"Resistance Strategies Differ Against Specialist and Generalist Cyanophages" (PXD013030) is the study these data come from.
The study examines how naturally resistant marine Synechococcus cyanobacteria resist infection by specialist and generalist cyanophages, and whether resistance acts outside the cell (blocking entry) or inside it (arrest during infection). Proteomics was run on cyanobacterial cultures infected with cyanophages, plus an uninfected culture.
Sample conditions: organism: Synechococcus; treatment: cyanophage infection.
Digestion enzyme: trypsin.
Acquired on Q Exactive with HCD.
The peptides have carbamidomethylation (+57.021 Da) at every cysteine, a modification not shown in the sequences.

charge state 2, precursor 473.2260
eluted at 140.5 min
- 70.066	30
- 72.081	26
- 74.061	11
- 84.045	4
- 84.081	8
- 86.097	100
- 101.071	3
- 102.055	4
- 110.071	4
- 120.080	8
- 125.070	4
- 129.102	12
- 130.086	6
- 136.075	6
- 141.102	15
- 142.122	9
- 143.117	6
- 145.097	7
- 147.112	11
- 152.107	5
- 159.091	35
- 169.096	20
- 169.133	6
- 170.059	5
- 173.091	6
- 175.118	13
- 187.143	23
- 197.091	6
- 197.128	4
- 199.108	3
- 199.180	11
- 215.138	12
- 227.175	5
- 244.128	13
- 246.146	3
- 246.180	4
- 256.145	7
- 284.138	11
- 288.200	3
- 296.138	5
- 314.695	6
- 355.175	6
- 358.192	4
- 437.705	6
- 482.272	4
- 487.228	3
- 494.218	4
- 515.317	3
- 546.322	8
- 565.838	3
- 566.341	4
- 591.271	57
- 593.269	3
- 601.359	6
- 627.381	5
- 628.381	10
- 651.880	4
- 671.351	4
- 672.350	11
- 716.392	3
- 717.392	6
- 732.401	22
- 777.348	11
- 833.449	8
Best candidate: APWPGMMR, 99%
Molecular formula: C42H64N12O9S2; Error: +1.5 ppm; Explained intensity: 30%; Bond coverage: 5 of 7; Precursor neutral mass: 944.437 Da
Fragment ions:
immonium P: 70.07
a2+: 141.10
immonium W: 159.09
b2+: 169.10
y1+: 175.12
y5++: 296.14
b3+: 355.18
y7++: 437.71
y4+: 494.22
y5+: 591.27
y6+: 777.35